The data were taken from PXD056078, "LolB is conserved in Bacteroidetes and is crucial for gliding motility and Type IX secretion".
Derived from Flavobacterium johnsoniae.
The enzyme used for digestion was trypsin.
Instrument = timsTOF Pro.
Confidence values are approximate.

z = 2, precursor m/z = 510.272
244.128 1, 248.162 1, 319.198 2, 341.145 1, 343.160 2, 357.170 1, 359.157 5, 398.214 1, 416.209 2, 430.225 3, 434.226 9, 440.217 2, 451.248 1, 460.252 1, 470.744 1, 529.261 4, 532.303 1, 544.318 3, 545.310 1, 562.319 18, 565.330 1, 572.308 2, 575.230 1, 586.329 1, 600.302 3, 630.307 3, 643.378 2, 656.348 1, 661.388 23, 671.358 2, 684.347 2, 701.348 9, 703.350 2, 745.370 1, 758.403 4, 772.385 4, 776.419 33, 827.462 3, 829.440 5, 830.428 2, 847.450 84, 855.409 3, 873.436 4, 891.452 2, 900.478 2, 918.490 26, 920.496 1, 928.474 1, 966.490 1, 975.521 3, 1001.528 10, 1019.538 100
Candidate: TAADVKDATK
Confidence: confident
Modified residues: none; Theoretical neutral mass: 1018.5295 Da; Backbone bonds with an ion: 9 of 9; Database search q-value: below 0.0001; Protein: Late embryogenesis abundant protein (SAMN05444388_101126, A0A1M6RQP1); Taxon: Flavobacterium johnsoniae; Neutral mass: 1018.529 Da; Order not fixed by the main ion series: none
Matched peaks:
244.128 1 b3, 248.162 1 y2, 319.198 2 y3, 341.145 1 b4-H2O, 343.160 2 n/a, 357.170 1 n/a, 359.157 5 b4, 398.214 1 n/a, 416.209 2 y4-H2O, 430.225 3 n/a, 434.226 9 y4, 440.217 2 b5-H2O, 451.248 1 n/a, 460.252 1 n/a, 470.744 1 n/a, 529.261 4 n/a, 532.303 1 n/a, 544.318 3 y5-H2O, 545.310 1 n/a, 562.319 18 y5, 565.330 1 n/a, 572.308 2 n/a, 575.230 1 n/a, 586.329 1 b6, 600.302 3 n/a, 630.307 3 n/a, 643.378 2 y6-H2O, 656.348 1 n/a, 661.388 23 y6, 671.358 2 n/a, 684.347 2 n/a, 701.348 9 b7, 703.350 2 n/a, 745.370 1 n/a, 758.403 4 y7-H2O, 772.385 4 b8, 776.419 33 y7, 827.462 3 n/a, 829.440 5 y8-H2O, 830.428 2 y8-NH3, 847.450 84 y8, 855.409 3 b9-H2O, 873.436 4 b9, 891.452 2 n/a, 900.478 2 y9-H2O, 918.490 26 y9, 920.496 1 n/a, 928.474 1 n/a, 966.490 1 n/a, 975.521 3 n/a, 1001.528 10 n/a, 1019.538 100 parent